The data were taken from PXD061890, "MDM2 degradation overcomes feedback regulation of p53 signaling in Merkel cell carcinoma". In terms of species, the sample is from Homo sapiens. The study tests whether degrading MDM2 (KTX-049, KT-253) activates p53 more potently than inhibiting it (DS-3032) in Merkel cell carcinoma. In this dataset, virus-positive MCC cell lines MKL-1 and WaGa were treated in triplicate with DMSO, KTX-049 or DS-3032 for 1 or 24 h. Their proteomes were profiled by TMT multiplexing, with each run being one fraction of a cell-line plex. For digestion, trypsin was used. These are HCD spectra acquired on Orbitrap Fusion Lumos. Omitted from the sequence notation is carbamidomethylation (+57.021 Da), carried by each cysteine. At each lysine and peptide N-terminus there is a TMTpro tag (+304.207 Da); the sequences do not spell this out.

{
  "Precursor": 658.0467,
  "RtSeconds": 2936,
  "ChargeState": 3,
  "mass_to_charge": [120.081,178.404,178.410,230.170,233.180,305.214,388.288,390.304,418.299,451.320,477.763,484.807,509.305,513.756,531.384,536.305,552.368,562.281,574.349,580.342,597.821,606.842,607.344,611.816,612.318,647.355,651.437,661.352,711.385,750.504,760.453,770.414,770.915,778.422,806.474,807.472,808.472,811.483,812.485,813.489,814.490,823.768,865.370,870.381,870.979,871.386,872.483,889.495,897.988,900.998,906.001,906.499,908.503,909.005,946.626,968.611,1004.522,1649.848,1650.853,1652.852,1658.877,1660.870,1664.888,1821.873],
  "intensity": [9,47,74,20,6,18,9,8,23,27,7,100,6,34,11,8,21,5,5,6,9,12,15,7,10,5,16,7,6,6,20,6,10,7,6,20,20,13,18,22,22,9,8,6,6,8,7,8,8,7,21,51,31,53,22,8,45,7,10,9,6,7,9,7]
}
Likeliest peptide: none found
Measured neutral mass: 1971.118 Da